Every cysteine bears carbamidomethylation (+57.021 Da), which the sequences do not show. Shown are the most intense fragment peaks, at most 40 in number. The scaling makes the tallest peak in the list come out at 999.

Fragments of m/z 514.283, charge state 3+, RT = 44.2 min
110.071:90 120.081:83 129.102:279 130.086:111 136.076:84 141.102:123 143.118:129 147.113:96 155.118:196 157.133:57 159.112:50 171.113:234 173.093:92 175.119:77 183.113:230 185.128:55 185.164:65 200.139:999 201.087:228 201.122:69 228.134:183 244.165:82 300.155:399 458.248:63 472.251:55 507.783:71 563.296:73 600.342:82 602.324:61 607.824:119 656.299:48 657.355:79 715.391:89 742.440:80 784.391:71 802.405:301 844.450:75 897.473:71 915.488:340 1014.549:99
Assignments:
ion	m/z
Imm-H	110.071
y(1)-H2O	129.102
y(1)-NH3	130.086
internal VA-CO	143.118
y(1)	147.113
internal VA	171.113
internal AE-CO	173.093
internal LS-H2O	183.113
a(2)	200.139
internal AE	201.087
internal LS	201.122
b(2)	228.134
internal VAE	300.155
y(8)²⁺	458.248
y(4)	472.251
y(9)²⁺	507.783
y(10)-H2O²⁺	563.296
y(5)	600.342
y(11)²⁺	607.824
y(12)²⁺	657.355
y(7)-H2O	784.391
y(7)	802.405
y(8)-H2O	897.473
y(8)	915.488
y(9)	1014.549
Interpretation: NIVAEVLSDKTSHK - almost certain, 99%
Modified residues: none
Calculated monoisotopic mass: 1539.8257 Da
Matched intensity: 79%
Backbone bonds with an ion: 8 of 13
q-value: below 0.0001
Neutral mass: 1539.827 Da

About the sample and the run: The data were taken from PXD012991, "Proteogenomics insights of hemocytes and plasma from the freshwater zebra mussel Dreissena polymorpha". Organism(s): Dreissena polymorpha. The peptides come from proteins digested with trypsin. These spectra were measured on Q Exactive.